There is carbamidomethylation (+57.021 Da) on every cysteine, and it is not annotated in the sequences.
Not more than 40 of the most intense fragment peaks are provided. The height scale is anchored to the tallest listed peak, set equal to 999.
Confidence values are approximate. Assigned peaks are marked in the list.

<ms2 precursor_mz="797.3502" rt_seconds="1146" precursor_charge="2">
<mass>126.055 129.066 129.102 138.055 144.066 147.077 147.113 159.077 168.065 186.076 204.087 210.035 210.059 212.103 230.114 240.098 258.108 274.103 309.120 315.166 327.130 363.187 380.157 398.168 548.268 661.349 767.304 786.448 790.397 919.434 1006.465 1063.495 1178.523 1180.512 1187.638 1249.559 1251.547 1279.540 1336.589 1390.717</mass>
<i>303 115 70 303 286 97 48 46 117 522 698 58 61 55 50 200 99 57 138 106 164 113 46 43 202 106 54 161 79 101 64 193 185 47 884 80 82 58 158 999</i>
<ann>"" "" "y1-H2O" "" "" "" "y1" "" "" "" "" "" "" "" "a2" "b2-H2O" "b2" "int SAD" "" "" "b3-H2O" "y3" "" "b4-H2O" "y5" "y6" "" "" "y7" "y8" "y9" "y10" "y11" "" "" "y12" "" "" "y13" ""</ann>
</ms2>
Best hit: EQSADGSEELGQSEK
Probability: 0.99
PTMs: none; Error: +3.5 ppm; Intensity explained: 28%; Bonds covered: 11 of 14; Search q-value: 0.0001; Observed mass: 1592.686 Da

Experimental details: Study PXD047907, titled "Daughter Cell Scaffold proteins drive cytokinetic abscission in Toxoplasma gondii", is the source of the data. The sample under study is from Toxoplasma gondii GT1. Conditions of this sample: material: tachyzoites. Protease: trypsin. Data were collected on Q Exactive.